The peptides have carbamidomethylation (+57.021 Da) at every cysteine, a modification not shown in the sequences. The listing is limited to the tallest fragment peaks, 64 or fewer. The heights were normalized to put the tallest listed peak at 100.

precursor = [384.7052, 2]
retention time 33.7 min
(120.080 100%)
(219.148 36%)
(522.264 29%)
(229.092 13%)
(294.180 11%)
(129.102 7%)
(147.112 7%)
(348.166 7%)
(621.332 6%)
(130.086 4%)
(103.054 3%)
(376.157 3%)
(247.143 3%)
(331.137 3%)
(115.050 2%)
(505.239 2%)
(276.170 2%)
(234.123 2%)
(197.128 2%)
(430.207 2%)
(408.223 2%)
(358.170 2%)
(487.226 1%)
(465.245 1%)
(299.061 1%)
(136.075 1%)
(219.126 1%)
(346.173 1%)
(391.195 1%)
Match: FVGGNFK
Certainty: high, 99%
Other contenders: nothing close
PTMs: none | Mass error: -1.0 ppm | Bond coverage: 6 of 6 | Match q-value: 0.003 | Source protein: Triosephosphate isomerase (DASC09_015520, A0AAV5QHG6) | Stretches of unproven order: none
Explained peaks: imm. F 120.08, a2 219.15, y5 522.26, int(GGN) 229.09, y2 294.18, y1-H2O 129.10, y1 147.11, y6 621.33, y1-NH3 130.09, int(GGNF) 376.16, b2 247.14, int(GG) 115.05, y5-NH3 505.24, a3 276.17, y3 408.22, y4 465.25, y3-NH3 391.20

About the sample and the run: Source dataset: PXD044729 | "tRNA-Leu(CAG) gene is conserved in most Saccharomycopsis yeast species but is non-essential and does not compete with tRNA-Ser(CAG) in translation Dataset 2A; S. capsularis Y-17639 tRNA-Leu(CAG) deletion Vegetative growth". Organism: Saccharomycopsis capsularis. The study asks whether the conserved tRNA-Leu(CAG) gene in Saccharomycopsis yeasts, which translate CUG as serine, contributes to leucine translation at CUG codons. This dataset covers proteomics of an S. capsularis strain with the single tRNA-Leu(CAG) gene deleted, grown vegetatively, to check the amino acid identity at CUG sites. Conditions of this sample: strain: NRRL Y-17639; genotype: tRNA-Leu(CAG) deletion; material: cells; medium: YPD agar; time: 3 days vegetative growth. Proteins were digested with trypsin. Precursors were fragmented using HCD; instrument: Q Exactive.